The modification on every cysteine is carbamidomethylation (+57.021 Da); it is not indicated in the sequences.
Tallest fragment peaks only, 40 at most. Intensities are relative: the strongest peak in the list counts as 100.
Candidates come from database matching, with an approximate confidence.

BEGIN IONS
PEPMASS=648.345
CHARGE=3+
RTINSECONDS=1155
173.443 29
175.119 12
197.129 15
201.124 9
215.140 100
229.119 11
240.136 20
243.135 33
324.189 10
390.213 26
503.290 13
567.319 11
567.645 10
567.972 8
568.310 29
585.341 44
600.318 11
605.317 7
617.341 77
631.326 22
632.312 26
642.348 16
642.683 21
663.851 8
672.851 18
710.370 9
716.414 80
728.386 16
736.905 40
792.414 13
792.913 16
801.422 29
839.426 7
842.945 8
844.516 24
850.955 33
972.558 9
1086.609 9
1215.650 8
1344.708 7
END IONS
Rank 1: EIVEKEENQKVNISQR - firm, 99%
Modified residues: none | Molecular formula: C81H139N25O30 | Calculated mass: 1942.0120 Da | Intensity explained: 75% | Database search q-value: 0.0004 | From protein: Signal recognition particle receptor FtsY (ftsY, D5RCM6) | Residues: 25-40 | Residues whose order the peaks leave open: E1-I2, S14-Q15
Identified fragments:
215.140 → a2+
716.414 → y6+
617.341 → y5+
736.905 → y12++
243.135 → b2+
850.955 → y14++
801.422 → y13++
390.213 → y3+
844.516 → y7+
642.683 → precursor-NH3+++
672.851 → y11++
728.386 → b6+
792.913 → y13-NH3++
642.348 → precursor-H2O+++
503.290 → y4+
792.414 → y13-H2O++
175.119 → y1+
600.318 → y5-NH3+
229.119 → internal VE
324.189 → b3-H2O+
972.558 → y8+
1086.609 → y9+
710.370 → b6-H2O+
201.124 → internal IS
663.851 → b11++
1215.650 → y10+
605.317 → b10-H2O++
839.426 → b7-H2O+
1344.708 → y11+

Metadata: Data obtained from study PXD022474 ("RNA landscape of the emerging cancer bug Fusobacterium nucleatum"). The analysed material came from Fusobacterium nucleatum subsp. nucleatum ATCC 23726. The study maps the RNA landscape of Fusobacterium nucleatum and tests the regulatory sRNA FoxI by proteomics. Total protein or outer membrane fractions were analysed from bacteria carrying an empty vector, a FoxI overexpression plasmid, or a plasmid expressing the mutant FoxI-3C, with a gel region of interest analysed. Sample details: strain: ATCC 23726. Digest: trypsin. The peptide ions were fragmented by HCD; the mass spectrometer was Orbitrap Fusion.